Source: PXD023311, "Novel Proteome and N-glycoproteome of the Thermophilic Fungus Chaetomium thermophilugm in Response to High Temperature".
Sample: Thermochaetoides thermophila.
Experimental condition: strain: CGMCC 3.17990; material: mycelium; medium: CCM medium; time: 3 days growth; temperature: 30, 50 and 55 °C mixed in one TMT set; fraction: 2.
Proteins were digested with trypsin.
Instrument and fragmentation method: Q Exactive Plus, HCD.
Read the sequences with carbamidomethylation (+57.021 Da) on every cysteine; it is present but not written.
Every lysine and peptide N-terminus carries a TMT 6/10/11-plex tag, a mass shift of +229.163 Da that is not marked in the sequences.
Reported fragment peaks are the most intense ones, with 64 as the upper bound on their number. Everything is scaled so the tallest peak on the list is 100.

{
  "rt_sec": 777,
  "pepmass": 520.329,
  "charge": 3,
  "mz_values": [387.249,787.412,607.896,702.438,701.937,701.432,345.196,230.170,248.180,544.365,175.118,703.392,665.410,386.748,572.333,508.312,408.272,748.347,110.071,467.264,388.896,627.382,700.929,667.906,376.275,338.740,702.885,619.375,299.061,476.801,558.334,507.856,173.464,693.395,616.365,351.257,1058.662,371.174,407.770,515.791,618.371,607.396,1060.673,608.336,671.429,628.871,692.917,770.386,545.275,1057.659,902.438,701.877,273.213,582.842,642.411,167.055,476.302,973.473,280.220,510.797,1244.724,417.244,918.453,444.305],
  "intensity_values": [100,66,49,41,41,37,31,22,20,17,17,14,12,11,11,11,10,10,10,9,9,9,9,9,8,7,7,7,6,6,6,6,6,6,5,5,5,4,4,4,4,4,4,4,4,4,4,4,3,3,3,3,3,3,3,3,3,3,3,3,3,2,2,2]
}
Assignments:
230.170	tag ion
345.196	b1
376.275	y1
507.856	y5 2+
508.312	b5 2+
544.365	y3
545.275	b3
607.896	y7 2+
Leading candidate: N(deam)AELKPAK - 0.90
Modifications: deamidation on N1 | Theoretical neutral mass: 1557.9699 Da | Bonds covered: 4 of 7 | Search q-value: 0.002 | Protein match: homogentisate 1,2-dioxygenase (CTHT_0044520, G0S946) | Organism: Chaetomium thermophilum | Precursor neutral mass: 1557.965 Da | Order not fixed by the main ion series: A2-E3, L4-K5, P6-A7